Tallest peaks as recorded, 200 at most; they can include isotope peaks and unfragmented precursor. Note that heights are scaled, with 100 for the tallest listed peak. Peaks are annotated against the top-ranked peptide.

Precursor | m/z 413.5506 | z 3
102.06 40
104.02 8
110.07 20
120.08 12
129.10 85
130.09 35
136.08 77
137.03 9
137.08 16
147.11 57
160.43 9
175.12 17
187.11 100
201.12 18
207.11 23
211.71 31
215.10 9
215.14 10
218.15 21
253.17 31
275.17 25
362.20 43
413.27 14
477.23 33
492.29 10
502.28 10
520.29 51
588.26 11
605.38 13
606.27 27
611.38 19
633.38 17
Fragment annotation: 147.11 -> y(1) | 218.15 -> y(2) | 275.17 -> y(3) | 362.20 -> y(4) | 477.23 -> y(5) | 606.27 -> y(6) | 520.29 -> b(4) | 633.38 -> b(5) | 129.10 -> y(1)-H2O | 130.09 -> y(1)-NH3 | 201.12 -> y(2)-NH3 | 588.26 -> y(6)-H2O | 253.17 -> b(2)-NH3 | 502.28 -> b(4)-H2O | 492.29 -> a(4) | 605.38 -> a(5) | 102.06 -> E immonium | 136.08 -> Y immonium | 137.08 -> Y immonium M+1
Best hit: IRYSLEDSGAK
ID confidence: confident, 99%
Runners-up: none close
Chemical formula: C53H87N15O19; Error: -0.2 ppm; Share of listed intensity explained: 69%; Cleavages seen: 7 of 10; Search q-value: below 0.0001; Residues the ladder does not order: I1-S4

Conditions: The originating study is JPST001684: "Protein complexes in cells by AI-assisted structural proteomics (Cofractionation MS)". Organism of origin: Bacillus subtilis subsp. subtilis str. 168. Experimental condition: strain: 168. Cleavage enzyme: trypsin. Instrument: Q Exactive.